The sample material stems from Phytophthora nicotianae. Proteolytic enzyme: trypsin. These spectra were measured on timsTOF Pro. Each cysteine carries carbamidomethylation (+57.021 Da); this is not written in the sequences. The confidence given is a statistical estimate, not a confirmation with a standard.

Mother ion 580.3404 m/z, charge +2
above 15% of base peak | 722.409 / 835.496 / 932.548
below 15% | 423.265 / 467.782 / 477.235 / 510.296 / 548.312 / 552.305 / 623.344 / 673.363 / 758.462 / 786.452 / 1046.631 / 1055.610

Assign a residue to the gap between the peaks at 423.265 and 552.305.
Subtraction gives 129.040, which matches the residue mass of glutamate (E) (129.043).

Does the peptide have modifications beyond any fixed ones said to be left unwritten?
No, there is none to report.

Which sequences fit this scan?
NLPLVAEYLK
Estimated probability: 0.99

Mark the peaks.
423.27 -> y3; 552.31 -> y4; 623.34 -> y5; 722.41 -> y6; 835.50 -> y7; 932.55 -> y8; 477.24 -> int. AEYL; 510.30 -> int. PLVAE; 673.36 -> int. PLVAEY

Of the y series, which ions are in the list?
y3, y4, y5, y6, y7 and y8.

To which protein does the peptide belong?
Clathrin heavy chain (L915_08423, W2GVQ7), residues 1459 to 1468 (other genes whose proteins hold it: 1).